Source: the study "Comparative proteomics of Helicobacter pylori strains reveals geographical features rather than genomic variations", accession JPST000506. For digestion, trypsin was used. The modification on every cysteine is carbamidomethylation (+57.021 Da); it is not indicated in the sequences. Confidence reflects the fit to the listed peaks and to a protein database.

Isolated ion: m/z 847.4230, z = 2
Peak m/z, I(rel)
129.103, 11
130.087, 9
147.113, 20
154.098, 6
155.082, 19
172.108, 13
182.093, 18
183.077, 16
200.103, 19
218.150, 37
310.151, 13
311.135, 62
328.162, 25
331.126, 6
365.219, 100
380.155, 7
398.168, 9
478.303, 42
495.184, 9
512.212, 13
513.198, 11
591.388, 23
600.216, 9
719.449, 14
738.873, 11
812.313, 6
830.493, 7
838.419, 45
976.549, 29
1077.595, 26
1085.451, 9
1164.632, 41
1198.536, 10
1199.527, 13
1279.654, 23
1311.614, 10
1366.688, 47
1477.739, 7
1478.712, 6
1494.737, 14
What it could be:
  QAQSDSTEQQLIFAK, probability 0.99
Modifications: none | Calculated mass: 1692.8319 Da
Ion assignments:
129.103: y1-H2O
130.087: y1-NH3
147.113: y1
172.108: a2
182.093: b2-H2O
183.077: b2-NH3
200.103: b2
218.150: y2
310.151: b3-H2O
311.135: b3-NH3
328.162: b3
331.126: int. QSD
365.219: y3
398.168: b4-NH3
478.303: y4
512.212: b5-H2O
513.198: b5-NH3
591.388: y5
719.449: y6
738.873: y13-H2O(2+)
838.419: p-H2O(2+)
976.549: y8
1077.595: y9
1085.451: b10-H2O
1164.632: y10
1198.536: b11-H2O
1199.527: b11-NH3
1279.654: y11
1311.614: b12-H2O
1366.688: y12
1494.737: y13